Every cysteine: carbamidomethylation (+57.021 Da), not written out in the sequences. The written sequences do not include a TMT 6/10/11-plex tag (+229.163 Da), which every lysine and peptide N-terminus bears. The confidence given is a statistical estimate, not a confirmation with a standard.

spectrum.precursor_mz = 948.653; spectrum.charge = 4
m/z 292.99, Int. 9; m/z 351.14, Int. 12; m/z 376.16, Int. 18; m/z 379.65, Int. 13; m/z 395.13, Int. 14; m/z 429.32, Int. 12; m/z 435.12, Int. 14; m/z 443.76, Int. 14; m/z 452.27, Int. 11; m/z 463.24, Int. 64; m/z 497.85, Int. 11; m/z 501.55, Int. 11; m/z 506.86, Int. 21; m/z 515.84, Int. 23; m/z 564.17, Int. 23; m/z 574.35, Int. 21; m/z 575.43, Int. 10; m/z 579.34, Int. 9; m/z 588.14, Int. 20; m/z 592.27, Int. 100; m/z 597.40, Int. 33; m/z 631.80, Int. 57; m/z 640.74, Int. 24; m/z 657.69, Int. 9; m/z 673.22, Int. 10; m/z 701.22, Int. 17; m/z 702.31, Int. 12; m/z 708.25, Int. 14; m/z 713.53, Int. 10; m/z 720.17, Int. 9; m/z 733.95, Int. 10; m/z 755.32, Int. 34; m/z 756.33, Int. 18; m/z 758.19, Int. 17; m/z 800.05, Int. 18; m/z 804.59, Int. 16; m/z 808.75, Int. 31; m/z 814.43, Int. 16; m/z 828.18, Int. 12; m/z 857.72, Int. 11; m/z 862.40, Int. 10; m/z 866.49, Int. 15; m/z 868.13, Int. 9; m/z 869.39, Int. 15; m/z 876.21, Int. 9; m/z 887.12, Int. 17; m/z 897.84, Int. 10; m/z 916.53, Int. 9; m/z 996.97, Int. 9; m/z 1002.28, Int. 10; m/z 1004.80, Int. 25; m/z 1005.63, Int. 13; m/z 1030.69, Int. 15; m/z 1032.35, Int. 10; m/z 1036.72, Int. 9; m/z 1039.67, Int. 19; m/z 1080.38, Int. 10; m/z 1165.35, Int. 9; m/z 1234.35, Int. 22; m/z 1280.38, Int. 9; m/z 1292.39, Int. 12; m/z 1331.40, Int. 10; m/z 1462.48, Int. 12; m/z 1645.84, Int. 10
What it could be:
1. GYNHGQGSYSYSNSYNS[Phospho]PGGGGGSDYNYESK, 80%
2. GYNHGQGSYSYS[Phospho]NSYNSPGGGGGSDYNYESK, 5%
3. GYNHGQGSYSYSNS[Phospho]YNSPGGGGGSDYNYESK, 5%
The site of the modification is ambiguous.
Organism: Homo sapiens
Peak assignments (top candidate):
m/z 292.99, Int. 9 ?; m/z 351.14, Int. 12 b4 2+; m/z 376.16, Int. 18 y1; m/z 379.65, Int. 13 b5 2+; m/z 395.13, Int. 14 ?; m/z 429.32, Int. 12 ?; m/z 435.12, Int. 14 ?; m/z 443.76, Int. 14 b6 2+; m/z 452.27, Int. 11 ?; m/z 463.24, Int. 64 y2; m/z 497.85, Int. 11 ?; m/z 501.55, Int. 11 ?; m/z 506.86, Int. 21 ?; m/z 515.84, Int. 23 b8 2+; m/z 564.17, Int. 23 b3; m/z 574.35, Int. 21 ?; m/z 575.43, Int. 10 ?; m/z 579.34, Int. 9 ?; m/z 588.14, Int. 20 ?; m/z 592.27, Int. 100 y3; m/z 597.40, Int. 33 b9 2+; m/z 631.80, Int. 57 b10-H2O 2+; m/z 640.74, Int. 24 b10 2+; m/z 657.69, Int. 9 ?; m/z 673.22, Int. 10 a4; m/z 701.22, Int. 17 b4; m/z 702.31, Int. 12 ?; m/z 708.25, Int. 14 ?; m/z 713.53, Int. 10 ?; m/z 720.17, Int. 9 ?; m/z 733.95, Int. 10 ?; m/z 755.32, Int. 34 y4; m/z 756.33, Int. 18 y4 isotope; m/z 758.19, Int. 17 b5; m/z 800.05, Int. 18 ?; m/z 804.59, Int. 16 ?; m/z 808.75, Int. 31 y14 2+; m/z 814.43, Int. 16 ?; m/z 828.18, Int. 12 ?; m/z 857.72, Int. 11 ?; m/z 862.40, Int. 10 ?; m/z 866.49, Int. 15 b14 2+; m/z 868.13, Int. 9 ?; m/z 869.39, Int. 15 y5; m/z 876.21, Int. 9 ?; m/z 887.12, Int. 17 ?; m/z 897.84, Int. 10 ?; m/z 916.53, Int. 9 ?; m/z 996.97, Int. 9 ?; m/z 1002.28, Int. 10 ?; m/z 1004.80, Int. 25 b16 2+; m/z 1005.63, Int. 13 ?; m/z 1030.69, Int. 15 y17 2+; m/z 1032.35, Int. 10 y6; m/z 1036.72, Int. 9 ?; m/z 1039.67, Int. 19 ?; m/z 1080.38, Int. 10 ?; m/z 1165.35, Int. 9 b19 2+; m/z 1234.35, Int. 22 y8; m/z 1280.38, Int. 9 b10; m/z 1292.39, Int. 12 ?; m/z 1331.40, Int. 10 b25-H3PO4 2+ or y10-NH3; m/z 1462.48, Int. 12 y12 or b26 2+; m/z 1645.84, Int. 10 ?

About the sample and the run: The biological source of the sample is Homo sapiens. Sample details: material: liver biopsy; clinical group: chronic hepatitis C virus infection; treatment: before and after direct-acting antiviral therapy mixed in TMT plex. Acquisition was done on Orbitrap Fusion. MS2 resolution: low (0.5 m/z tolerance).